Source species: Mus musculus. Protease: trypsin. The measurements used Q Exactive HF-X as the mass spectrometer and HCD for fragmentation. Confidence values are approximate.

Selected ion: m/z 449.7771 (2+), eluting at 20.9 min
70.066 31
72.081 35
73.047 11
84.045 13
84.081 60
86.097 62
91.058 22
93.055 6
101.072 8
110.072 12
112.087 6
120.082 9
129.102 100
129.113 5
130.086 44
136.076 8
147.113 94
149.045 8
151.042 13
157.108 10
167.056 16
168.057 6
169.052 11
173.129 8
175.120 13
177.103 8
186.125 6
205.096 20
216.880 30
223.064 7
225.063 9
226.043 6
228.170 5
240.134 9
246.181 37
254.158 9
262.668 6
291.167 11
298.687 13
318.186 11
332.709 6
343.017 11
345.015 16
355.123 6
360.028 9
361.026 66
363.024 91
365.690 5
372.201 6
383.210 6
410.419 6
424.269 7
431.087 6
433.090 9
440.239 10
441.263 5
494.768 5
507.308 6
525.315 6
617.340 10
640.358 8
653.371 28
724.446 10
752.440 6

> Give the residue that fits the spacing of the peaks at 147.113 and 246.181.
The interval measures 99.068 and matches valine (V), residue mass 99.068.

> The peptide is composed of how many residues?
Its length is 8 residues.

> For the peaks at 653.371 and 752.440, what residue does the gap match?
The gap is 99.069, which matches valine (V), residue mass 99.068.

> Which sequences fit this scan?
RPVATQVK
Est. probability: 0.98
Runners-up: nothing close

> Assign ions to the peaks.
70.066 imm(P) | 72.081 imm(V) | 84.045 imm(Q-NH3) | 84.081 imm(K-NH3) | 101.072 imm(Q) | 112.087 imm(R-NH3) | 129.102 y1-H2O | 129.113 a1 | 130.086 y1-NH3 | 147.113 y1 | 228.170 y2-H2O | 246.181 y2 | 254.158 b2 | 318.186 b6-H2O++ | 424.269 b4 | 441.263 precursor-NH3++ | 507.308 b5-H2O | 525.315 b5 | 653.371 b6 | 724.446 a7 | 752.440 b7

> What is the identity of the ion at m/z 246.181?
m/z 246.181 is identified as y2, representing the last 2 residues (VK), charge 1+.